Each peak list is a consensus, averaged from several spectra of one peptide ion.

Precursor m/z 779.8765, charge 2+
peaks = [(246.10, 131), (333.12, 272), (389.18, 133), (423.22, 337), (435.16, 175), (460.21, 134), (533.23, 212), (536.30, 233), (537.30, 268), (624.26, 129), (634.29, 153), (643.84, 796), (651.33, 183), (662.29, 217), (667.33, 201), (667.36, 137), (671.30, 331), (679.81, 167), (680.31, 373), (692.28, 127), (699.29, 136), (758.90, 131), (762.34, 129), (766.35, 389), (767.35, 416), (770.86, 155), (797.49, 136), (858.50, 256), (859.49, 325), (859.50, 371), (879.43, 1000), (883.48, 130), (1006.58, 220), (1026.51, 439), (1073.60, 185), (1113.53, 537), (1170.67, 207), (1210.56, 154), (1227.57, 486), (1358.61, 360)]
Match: SIMNSFIN[+0.9840]DIFEK (confidence 99%)
Molecular formula: C70H107N15O23S | Calculated mass: 1557.7385 Da | Bond coverage: 9 of 12 | Stretches of unproven order: S1-I2, F11-K13
Explained peaks:
333.12 → internal MNS
423.22 → y3
533.23 → b5
536.30 → y4
634.29 → y5-NH3
651.33 → y5
662.29 → b6-H2O
671.30 → y11-NH3²⁺
679.81 → y11²⁺
680.31 → b6
766.35 → y6
770.86 → parent-H2O²⁺
879.43 → y7
1026.51 → y8
1113.53 → y9
1210.56 → y10-NH3
1227.57 → y10
1358.61 → y11

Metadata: Sample organism: Zea mays. Fragmentation technique: CID.